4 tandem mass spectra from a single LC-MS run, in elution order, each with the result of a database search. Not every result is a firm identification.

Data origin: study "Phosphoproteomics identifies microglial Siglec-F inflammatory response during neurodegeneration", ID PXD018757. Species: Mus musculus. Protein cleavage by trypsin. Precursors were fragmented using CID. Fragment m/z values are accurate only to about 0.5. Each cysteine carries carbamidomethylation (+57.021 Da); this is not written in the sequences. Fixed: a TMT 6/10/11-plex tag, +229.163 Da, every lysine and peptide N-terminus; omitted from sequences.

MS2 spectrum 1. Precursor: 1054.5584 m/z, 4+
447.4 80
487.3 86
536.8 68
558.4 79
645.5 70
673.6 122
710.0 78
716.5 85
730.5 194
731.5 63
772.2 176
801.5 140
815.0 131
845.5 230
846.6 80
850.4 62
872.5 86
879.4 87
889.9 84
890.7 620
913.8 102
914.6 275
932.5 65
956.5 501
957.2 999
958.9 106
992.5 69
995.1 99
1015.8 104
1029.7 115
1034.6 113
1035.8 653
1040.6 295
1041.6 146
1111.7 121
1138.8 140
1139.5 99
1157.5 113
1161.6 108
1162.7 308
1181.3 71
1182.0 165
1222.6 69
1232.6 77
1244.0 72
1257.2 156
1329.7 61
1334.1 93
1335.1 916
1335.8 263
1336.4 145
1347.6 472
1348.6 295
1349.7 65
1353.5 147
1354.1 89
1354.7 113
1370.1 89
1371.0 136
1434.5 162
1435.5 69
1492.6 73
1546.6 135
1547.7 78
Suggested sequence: AGEASAESTGAADGAAPEEGEAKKTEAPAAAGPEAK with an M+1 precursor (99%)
Modified residues: only the fixed ones
Peak labels: 447.4 y2, 487.3 b3, 645.5 b5, 673.6 y4, 716.5 b6, 730.5 y5, 731.5 y5 M+1, 801.5 y6, 815.0 y18^3+, 845.5 b7, 846.6 b7 M+1, 872.5 y7, 932.5 b8, 956.5 y23^3+, 995.1 y24^3+, 1040.6 y9, 1041.6 y9 M+1, 1111.7 y10, 1138.8 b30^3+, 1161.6 b11, 1162.7 b31^3+, 1232.6 b12, 1329.7 b13-H2O, 1335.1 y20^2+, 1347.6 b13, 1348.6 b13 M+1, 1370.1 y21^2+, 1434.5 y23^2+, 1546.6 b16, 1547.7 b16 M+1

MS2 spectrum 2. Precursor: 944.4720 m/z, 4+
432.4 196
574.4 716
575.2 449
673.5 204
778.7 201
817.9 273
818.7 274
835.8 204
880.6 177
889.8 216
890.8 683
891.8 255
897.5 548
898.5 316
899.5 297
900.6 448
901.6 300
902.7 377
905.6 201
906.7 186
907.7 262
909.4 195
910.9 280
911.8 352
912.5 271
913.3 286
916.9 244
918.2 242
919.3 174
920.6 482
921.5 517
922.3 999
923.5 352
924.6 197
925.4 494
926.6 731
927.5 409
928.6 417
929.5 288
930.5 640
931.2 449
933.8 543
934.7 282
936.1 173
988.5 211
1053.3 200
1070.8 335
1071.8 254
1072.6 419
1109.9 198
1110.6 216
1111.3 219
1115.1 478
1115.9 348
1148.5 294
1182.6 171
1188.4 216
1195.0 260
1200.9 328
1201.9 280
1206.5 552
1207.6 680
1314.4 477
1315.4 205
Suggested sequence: SQGTYSDTKENGINGELTSADRETAEEVSAR with an M+1 precursor (55%) / SQGTYSDTKEN[Deamidated]GINGELTSADRETAEEVSAR (5%) / SQGTYSDTKENGIN[Deamidated]GELTSADRETAEEVSAR (5%)
Peak labels (first sequence): 432.4 y4, 574.4 y10^2+, 778.7 b10^2+, 817.9 y15^2+, 902.7 y23^3+, 910.9 y17^2+, 920.6 b13^2+, 928.6 b22^3+, 1053.3 y20^2+, 1070.8 b16^2+, 1109.9 y21^2+, 1115.1 b27^3+, 1200.9 b30^3+, 1314.4 b21^2+

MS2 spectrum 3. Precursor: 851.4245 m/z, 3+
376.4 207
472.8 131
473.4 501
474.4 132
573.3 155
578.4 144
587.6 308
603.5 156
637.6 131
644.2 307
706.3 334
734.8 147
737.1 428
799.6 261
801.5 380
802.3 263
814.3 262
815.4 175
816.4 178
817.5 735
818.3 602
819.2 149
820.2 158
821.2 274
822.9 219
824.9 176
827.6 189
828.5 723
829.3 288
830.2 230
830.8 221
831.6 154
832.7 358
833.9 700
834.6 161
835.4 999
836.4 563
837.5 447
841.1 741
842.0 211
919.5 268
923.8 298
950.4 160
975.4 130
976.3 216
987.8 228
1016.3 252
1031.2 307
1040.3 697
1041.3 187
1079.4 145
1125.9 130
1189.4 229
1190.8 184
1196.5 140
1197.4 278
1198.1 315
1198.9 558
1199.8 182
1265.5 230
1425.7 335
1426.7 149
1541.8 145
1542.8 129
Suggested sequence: AGDELTKLGEEDEQGWCR with an M+1 precursor (99%)
Modified residues: only the fixed ones
Peak labels: 473.4 b3, 474.4 b3 M+1, 578.4 y4, 587.6 b7^2+, 644.2 b8^2+, 706.3 y5, 737.1 b10^2+, 801.5 b11^2+, 816.4 b6, 835.4 y6, 836.4 y6 M+1, 923.8 b13^2+, 950.4 y7, 975.4 y14^2+, 987.8 b14^2+, 1016.3 b15^2+, 1040.3 y15^2+, 1079.4 y8, 1125.9 y17^2+, 1189.4 b17^2+, 1265.5 y10

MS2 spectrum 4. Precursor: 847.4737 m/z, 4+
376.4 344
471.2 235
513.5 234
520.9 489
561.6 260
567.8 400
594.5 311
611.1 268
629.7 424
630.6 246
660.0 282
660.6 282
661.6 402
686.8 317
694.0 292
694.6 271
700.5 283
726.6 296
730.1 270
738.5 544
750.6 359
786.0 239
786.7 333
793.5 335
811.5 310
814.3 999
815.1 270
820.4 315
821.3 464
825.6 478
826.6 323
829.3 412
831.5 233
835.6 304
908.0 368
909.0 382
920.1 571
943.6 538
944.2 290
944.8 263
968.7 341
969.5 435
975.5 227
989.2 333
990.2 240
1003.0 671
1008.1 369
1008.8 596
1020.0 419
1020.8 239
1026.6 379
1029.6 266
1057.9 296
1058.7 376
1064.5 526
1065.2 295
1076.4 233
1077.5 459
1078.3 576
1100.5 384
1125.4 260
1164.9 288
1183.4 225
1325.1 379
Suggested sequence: QTLQSATVEAIEADEAIKGFSPQHK with an M+1 precursor (98%)
Modified residues: only the fixed ones
Peak labels: 376.4 y1, 513.5 y2, 694.0 y8^2+, 700.5 b4, 738.5 y4, 786.0 y10^2+, 786.7 b13^2+, 825.6 y5, 826.6 y5 M+1, 908.0 y12^2+, 943.6 y13^2+, 1008.1 y14^2+, 1029.6 y7, 1058.7 b8, 1064.5 y15^2+, 1100.5 y16^2+, 1164.9 y17^2+, 1325.1 b21^2+